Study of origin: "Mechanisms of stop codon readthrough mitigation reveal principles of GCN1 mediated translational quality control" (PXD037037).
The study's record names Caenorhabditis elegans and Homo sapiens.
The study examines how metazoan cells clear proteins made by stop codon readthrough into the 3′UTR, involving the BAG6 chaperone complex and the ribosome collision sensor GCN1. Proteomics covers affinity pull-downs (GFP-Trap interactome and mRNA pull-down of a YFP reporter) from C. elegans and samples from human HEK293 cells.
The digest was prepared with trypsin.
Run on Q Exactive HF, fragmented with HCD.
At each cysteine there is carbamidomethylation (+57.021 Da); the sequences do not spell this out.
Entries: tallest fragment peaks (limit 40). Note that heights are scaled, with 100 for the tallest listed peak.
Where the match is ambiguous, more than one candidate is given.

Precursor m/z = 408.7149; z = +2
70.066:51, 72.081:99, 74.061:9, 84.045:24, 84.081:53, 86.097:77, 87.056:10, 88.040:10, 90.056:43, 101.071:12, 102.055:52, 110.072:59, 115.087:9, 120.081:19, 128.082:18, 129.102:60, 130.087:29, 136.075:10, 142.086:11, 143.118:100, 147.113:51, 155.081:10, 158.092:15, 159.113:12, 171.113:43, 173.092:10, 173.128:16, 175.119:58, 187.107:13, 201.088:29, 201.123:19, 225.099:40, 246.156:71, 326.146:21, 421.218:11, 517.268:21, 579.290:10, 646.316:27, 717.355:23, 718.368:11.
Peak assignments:
mz,ion
175.119,y1
246.156,y2
517.268,y5
646.316,y6
717.355,y7
171.113,b2
158.092,y1-NH3
143.118,a2
72.081,imm V
84.045,imm E-H2O
88.040,imm D
102.055,imm E
Peptide: VAEGVDAR [95%]
Modifications: none
Molecular formula: C33H57N11O13
Calculated mass: 815.4137 Da
Mass error: +1.9 ppm
Matched intensity: 43%
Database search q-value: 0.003
From protein: Acyl-coenzyme A thioesterase 8 (CELE_Y87G2A.2, Q9U1Q5)
Location: 140-147
Neutral mass: 815.415 Da